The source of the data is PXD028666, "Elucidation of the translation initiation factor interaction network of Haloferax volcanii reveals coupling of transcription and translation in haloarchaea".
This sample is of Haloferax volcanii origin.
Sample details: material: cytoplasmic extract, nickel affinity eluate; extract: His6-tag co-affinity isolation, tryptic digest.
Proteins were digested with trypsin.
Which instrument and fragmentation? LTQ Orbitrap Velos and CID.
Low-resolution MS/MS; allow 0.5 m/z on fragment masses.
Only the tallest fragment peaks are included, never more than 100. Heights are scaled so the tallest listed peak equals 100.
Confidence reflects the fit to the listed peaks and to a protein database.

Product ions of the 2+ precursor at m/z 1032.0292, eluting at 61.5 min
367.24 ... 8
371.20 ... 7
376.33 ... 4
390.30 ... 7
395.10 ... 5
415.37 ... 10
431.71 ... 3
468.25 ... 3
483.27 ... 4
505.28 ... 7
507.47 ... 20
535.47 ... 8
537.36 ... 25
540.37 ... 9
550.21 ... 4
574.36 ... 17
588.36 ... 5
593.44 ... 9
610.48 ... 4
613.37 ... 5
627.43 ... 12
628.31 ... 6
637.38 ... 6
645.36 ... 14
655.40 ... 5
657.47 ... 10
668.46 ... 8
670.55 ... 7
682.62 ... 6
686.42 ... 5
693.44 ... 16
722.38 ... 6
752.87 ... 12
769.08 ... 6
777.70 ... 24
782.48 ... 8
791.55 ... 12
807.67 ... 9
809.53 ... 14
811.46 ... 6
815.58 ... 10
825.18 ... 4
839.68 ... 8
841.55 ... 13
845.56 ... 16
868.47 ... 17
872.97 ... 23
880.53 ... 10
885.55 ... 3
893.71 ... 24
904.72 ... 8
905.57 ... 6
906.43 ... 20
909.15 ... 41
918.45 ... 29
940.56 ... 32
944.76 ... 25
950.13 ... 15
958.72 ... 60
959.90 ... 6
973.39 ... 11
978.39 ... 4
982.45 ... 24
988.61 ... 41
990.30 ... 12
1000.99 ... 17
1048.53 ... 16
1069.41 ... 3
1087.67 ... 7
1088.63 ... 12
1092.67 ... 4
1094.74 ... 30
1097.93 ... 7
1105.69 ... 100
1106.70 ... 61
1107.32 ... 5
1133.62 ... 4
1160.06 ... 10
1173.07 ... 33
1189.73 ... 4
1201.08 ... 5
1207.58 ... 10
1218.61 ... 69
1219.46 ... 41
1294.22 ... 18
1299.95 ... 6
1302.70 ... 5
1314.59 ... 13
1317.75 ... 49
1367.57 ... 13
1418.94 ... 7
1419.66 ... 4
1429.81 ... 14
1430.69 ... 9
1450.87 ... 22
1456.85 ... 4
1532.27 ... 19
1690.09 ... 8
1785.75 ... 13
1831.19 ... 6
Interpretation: TSGKGTLTVLPESVNTEDSK (0.90)
Modifications: none; Monoisotopic mass: 2062.0430 Da; Mass error: +0.4 ppm; Matched intensity: 35%; Bond coverage: 6 of 19; Source protein: AbrB/MazE/SpoVT family DNA-binding domain-containing protein (FQA18_03420, A0A558GDY4); Protein's organism: Haloferax volcanii; Measured neutral mass: 2062.044 Da; Residues the ladder does not order: T1-K4, G5-L7, P11-V14, N15-K20
Peaks accounted for:
627.43: b7-H2O
645.36: b7
693.44: y6
845.56: b9
940.56: b10-H2O
958.72: b10
959.90: b10 iso1
1087.67: y10-H2O
1088.63: y10-NH3
1105.69: y10
1106.70: y10 iso1
1218.61: y11
1219.46: y11 iso1
1299.95: y12-H2O
1317.75: y12
1418.94: y13
1456.85: a15
1690.09: y16